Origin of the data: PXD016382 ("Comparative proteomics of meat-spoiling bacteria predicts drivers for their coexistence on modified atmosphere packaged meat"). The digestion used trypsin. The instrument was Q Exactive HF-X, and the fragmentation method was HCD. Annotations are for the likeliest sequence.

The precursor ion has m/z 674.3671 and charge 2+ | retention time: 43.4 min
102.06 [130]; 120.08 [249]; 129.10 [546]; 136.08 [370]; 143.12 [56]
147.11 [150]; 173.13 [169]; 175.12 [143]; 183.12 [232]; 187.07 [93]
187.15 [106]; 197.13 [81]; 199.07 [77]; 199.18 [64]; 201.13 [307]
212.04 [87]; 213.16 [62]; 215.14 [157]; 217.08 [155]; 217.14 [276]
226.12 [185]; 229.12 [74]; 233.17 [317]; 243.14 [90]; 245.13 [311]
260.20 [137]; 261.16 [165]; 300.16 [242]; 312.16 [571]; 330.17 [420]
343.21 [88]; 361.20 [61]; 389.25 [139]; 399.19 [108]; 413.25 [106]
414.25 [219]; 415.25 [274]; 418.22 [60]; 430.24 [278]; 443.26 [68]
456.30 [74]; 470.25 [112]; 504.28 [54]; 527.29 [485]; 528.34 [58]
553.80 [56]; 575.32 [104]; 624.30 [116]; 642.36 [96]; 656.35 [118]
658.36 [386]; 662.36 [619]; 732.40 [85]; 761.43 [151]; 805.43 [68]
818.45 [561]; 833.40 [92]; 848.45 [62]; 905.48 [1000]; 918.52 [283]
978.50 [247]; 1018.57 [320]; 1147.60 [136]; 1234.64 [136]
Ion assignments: 175.12 = y1 +R; 389.25 = y3 +TI; 504.28 = y4 +D; 575.32 = y5 +A; 662.36 = y6 +S; 761.43 = y7 +V; 818.45 = y8 +G; 905.48 = y9 +S; 1018.57 = y10 +L; 1147.60 = y11 +E; 1234.64 = y12 +S; 201.13 = b2 +IS; 330.17 = b3 +E; 443.26 = b4 +L; 183.12 = b2-H2O; 312.16 = b3-H2O; 173.13 = a2; 102.06 = immonium E
Best candidate: ISELSGVSADTIR
Probability correct: 99%
Modified residues: none
Formula: C56H98N16O22
Intensity explained: 41%
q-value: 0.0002
Protein: MerR family transcriptional regulator (RAK27_17290, A0AAW9K9Y9)
Measured neutral mass: 1346.720 Da
Order not fixed by the main ion series: T11-I12